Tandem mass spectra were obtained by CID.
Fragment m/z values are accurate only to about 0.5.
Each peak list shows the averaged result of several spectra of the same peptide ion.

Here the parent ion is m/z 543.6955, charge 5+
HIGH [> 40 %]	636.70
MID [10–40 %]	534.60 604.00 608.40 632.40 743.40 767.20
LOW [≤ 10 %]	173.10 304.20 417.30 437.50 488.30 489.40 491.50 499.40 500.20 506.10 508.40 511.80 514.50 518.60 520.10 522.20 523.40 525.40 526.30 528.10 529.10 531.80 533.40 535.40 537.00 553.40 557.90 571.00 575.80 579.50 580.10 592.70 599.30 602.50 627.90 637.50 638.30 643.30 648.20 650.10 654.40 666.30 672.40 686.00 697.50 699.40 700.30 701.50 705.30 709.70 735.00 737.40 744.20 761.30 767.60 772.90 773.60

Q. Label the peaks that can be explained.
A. 304.20 is y2 | 417.30 is y3 | 488.30 is y4 | 701.50 is y6 | 173.10 is b2 | 743.40 is b20+++ | 608.40 is b6-H2O or y16+++ | 489.40 is y4 M+1

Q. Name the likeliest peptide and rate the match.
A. TAILNLEHQHPLIHTHASVNALER
Chance of being right: 0.99

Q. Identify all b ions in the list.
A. b2 and b20.